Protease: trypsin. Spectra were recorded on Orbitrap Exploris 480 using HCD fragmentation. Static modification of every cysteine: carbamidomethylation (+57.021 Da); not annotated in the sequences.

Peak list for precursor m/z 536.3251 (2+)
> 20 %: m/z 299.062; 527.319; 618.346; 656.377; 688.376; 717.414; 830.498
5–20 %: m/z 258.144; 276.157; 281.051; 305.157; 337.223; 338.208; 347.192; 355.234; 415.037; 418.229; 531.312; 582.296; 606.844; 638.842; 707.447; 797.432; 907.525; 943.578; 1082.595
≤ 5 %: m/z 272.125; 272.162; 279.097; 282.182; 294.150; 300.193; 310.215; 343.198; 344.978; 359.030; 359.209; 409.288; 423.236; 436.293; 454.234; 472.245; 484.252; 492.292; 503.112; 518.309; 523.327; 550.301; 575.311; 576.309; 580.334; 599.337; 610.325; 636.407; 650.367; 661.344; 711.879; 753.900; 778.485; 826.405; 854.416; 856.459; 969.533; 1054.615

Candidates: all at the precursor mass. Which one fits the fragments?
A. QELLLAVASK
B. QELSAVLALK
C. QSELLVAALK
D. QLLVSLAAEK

The answer is D, QLLVSLAAEK. Tally of matched b and y ions: 1 for A, 1 for B, 1 for C and 10 for D.

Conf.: 99%
Ion assignments:
ion	m/z
y2-H2O	258.144
internal-AAE	272.125
internal-SLA	272.162
y2	276.157
internal-LVS-H2O	282.182
internal-LVS	300.193
b3-H2O	337.223
b3-NH3	338.208
internal-SLAA	343.198
y3	347.192
b3	355.234
y7^2	359.209
y4	418.229
b4-H2O	436.293
b5-H2O	523.327
precursor-H2O^2	527.319
y5	531.312
y6	618.346
b6-H2O	636.407
b7-H2O	707.447
y7	717.414
b8-H2O	778.485
y8	830.498
b9-H2O	907.525
y9	943.578